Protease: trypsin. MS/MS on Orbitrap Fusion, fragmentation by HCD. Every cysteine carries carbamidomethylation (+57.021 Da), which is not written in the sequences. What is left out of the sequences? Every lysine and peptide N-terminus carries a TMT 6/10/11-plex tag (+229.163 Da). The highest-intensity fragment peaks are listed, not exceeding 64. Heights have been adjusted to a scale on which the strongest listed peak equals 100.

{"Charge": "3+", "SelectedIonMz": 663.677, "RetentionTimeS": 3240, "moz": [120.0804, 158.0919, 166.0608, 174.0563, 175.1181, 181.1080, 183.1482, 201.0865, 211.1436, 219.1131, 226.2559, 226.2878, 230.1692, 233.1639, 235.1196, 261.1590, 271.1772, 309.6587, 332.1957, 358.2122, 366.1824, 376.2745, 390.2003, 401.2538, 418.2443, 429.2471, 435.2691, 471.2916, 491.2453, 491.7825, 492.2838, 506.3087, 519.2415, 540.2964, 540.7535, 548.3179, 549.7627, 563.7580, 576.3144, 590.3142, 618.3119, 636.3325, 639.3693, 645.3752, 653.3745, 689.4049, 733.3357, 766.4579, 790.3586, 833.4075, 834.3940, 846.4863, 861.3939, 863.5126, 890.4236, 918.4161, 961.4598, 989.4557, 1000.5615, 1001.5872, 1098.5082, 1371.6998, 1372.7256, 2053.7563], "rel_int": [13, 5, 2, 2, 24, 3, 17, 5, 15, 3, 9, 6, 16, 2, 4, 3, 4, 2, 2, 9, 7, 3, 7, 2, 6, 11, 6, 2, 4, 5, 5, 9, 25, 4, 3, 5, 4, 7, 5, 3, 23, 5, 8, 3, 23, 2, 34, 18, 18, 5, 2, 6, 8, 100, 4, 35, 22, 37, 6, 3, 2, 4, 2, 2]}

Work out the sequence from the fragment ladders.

The precursor appears at m/z 663.677 with charge 3+; its neutral mass is 1988.009 Da.

y series, read from the C-terminus, starting from water plus a proton (19.018):
y1 175.1181: +156.1003 = R
y3 435.2691: +260.1510 = a gap consistent with F + L/I
y4 506.3087: +71.0396 = A
y5 653.3745: +147.0658 = F
y6 766.4579: +113.0834 = L/I
y7 863.5126: +97.0547 = P
y8 1000.5615: +137.0489 = H
y 1371.6998: +371.1383 = an open gap
Between the last y ion and the whole peptide (MH+): 617.32 = an open gap

b series, N-terminal residue first, counted from a proton (1.007):
b1 390.2003: +389.1930 = C(+57.02) with the terminal +229.16
b2 519.2415: +129.0412 = E
b3 618.3119: +99.0704 = V
b4 733.3357: +115.0238 = maybe D
b5 790.3586: +57.0229 = G
b6 861.3939: +71.0353 = A
b7 918.4161: +57.0222 = G
b8 989.4557: +71.0396 = A

So far the sequence reads CEV[gap 115.0238]GAGAHPLFA[gap 260.1510]R, with masses in place of the unread parts. Any L could be I.

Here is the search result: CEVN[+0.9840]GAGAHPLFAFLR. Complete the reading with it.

- N[+0.9840]: calculated 115.027, observed 115.0238
- FL: calculated 260.152, observed 260.1510
Its calculated mass is 1988.014 Da, and the precursor gives 1988.009.

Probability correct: 0.99
Peak identities: 175.12 y1+, 435.27 y3+, 506.31 y4+, 653.37 y5+, 766.46 y6+, 863.51 y7+, 1000.56 y8+, 1371.70 y13+, 390.20 b1+, 519.24 b2+, 618.31 b3+, 733.34 b4+, 790.36 b5+, 861.39 b6+, 918.42 b7+, 989.46 b8+, 563.76 b9++, 158.09 y1-NH3+, 271.18 y2-NH3+, 418.24 y3-NH3+, 846.49 y7-NH3+, 491.25 a2+, 590.31 a3+, 890.42 a7+, 961.46 a8+, 183.15 internal PL-CO, 211.14 internal PL, 219.11 internal FA, 233.16 internal LF-CO, 235.12 internal HP, 261.16 internal LF, 332.20 internal LFA, 358.21 internal PLF, 366.18 internal FAF, 429.25 internal PLFA, 576.31 internal PLFAF, 120.08 imm(F), 230.17 whole tag